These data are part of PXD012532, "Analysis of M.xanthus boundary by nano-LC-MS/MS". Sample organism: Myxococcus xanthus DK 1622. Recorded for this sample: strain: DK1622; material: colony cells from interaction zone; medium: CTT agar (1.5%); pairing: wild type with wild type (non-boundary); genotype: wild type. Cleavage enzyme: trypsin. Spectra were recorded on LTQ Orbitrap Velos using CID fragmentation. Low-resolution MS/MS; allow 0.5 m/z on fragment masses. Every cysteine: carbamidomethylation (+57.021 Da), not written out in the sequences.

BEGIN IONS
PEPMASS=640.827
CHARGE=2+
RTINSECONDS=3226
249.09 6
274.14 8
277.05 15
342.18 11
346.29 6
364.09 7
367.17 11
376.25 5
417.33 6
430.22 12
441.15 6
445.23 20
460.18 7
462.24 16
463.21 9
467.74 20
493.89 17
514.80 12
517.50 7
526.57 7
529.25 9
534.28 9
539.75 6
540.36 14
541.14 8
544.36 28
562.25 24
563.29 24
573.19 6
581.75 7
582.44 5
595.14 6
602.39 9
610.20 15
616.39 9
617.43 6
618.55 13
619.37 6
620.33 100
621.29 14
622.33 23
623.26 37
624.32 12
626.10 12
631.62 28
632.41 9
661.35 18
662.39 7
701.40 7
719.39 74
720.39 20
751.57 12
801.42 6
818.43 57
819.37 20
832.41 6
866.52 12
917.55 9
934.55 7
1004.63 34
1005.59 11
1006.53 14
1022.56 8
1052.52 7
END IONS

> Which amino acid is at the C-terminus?
That is arginine (R).

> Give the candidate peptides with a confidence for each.
FESVVVGTSEAR
Confidence: confident, 99%
Other candidates: none

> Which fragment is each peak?
249.09: a(2)
277.05: b(2)
346.29: b(3)-H2O
364.09: b(3)
445.23: b(4)-H2O or y(4)-NH3
462.24: y(4)
463.21: b(4)
534.28: a(5)
544.36: b(5)-H2O
562.25: b(5)
563.29: y(5)
620.33: y(6)
621.29: y(6) 13C
661.35: b(6)
662.39: b(6) 13C
701.40: y(7)-H2O
719.39: y(7)
720.39: y(7) 13C
818.43: y(8)
917.55: y(9)
1004.63: y(10)
1005.59: y(10) 13C